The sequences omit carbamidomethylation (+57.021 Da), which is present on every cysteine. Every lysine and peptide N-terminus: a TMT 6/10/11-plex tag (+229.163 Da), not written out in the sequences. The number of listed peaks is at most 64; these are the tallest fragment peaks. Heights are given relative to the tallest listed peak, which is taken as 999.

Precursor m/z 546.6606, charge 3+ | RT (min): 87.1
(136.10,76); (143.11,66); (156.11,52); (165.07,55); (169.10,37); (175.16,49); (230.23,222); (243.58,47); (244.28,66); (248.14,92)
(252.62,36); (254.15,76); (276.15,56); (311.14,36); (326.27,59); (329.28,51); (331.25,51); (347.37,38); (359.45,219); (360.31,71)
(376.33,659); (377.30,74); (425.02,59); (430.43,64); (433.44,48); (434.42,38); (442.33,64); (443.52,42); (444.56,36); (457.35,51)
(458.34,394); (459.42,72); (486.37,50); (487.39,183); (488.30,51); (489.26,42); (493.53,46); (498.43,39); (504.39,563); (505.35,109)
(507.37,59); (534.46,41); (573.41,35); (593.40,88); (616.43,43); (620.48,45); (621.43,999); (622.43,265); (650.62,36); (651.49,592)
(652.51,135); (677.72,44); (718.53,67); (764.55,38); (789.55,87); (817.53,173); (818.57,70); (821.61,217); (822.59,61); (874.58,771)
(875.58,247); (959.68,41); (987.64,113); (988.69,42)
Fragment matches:
376.33,y1
504.39,y2
651.49,y3
326.27,y3²⁺
764.55,y4
821.61,y5
458.34,b2
621.43,b3
718.53,b4
817.53,b5
874.58,b6
987.64,b7
486.37,y2-H2O
487.39,y2-NH3
331.25,a1
430.43,a2
593.40,a3
789.55,a5
136.10,imm. Y
377.30,y1 13C
459.42,b2 13C
488.30,y2-NH3 13C
505.35,y2 13C
622.43,b3 13C
652.51,y3 13C
818.57,b5 13C
822.59,y5 13C
875.58,b6 13C
988.69,b7 13C
Sequences that fit:
1) EVYPVGIFQK (0.99)
PTMs: only the fixed ones | Molecular formula: C73[13C]8H126N14[15N]2O19 | Theoretical neutral mass: 1636.9594 Da | Source protein: Mitotic spindle assembly checkpoint protein MAD2B (MAD2L2, Q9UI95) | Order not fixed by the main ion series: E1-V2

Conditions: Source species: Homo sapiens. Digest: trypsin. The measurements used Orbitrap Fusion as the mass spectrometer and HCD for fragmentation. Expect fragment mass errors of up to 0.5 m/z.